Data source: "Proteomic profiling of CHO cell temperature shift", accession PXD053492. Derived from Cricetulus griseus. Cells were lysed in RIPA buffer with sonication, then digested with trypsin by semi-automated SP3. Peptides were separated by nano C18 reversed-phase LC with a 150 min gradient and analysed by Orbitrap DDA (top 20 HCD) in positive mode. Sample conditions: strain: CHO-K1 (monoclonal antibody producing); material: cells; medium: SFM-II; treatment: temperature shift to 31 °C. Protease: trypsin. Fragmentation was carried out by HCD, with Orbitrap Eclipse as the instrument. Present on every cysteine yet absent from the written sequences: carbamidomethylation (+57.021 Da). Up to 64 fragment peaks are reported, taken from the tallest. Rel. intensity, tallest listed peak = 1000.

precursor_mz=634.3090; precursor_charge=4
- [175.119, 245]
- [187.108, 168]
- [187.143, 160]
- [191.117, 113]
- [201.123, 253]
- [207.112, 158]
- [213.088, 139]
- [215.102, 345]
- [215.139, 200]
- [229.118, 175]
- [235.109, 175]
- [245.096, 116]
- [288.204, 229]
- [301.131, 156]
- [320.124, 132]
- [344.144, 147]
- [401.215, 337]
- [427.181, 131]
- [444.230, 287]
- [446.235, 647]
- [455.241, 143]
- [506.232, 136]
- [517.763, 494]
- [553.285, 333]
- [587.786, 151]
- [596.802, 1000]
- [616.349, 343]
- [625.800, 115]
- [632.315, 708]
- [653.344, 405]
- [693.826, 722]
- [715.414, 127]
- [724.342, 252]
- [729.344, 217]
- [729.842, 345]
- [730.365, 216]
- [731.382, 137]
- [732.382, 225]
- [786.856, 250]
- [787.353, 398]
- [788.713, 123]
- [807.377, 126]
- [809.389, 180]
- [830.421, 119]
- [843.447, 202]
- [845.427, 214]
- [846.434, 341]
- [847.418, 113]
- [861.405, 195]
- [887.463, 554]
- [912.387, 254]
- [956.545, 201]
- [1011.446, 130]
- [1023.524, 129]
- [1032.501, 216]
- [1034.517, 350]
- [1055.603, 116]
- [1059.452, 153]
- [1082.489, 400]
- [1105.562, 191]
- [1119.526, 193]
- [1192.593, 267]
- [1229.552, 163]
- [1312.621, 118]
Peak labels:
mz,ion
175.119,y1+
401.215,y3+
616.349,y5+
715.414,y6+
830.421,y7+
887.463,y8+
444.230,y8++
1034.517,y9+
517.763,y9++
1105.562,y10+
553.285,y10++
1192.593,y11+
596.802,y11++
653.344,y12++
788.713,y21+++
1011.446,b9+
506.232,b9++
1082.489,b10+
1229.552,b11+
587.786,y11-H2O++
320.124,internal-FGD
Sequence: VASILHDDCAFLSAFGDVSKPER
ID confidence: 99%
Close rivals: none found
Mods: only the fixed ones
Formula: C111H172N30O36S
Monoisotopic mass: 2533.2271 Da
Precursor error: -8.0 ppm
Explained intensity: 39%
Bonds covered: 13 of 22
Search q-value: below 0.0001
Measured neutral mass: 2533.207 Da
Residues whose order the peaks leave open: V1-A2, S3-C9, S19-K20, P21-E22
Probably mixed in: FSWNVWPSSR/2 at m/z 633.30, with b2+ 235.109, y4+ 446.235, y5+ 632.315, y6+ 731.382, y7+ 845.427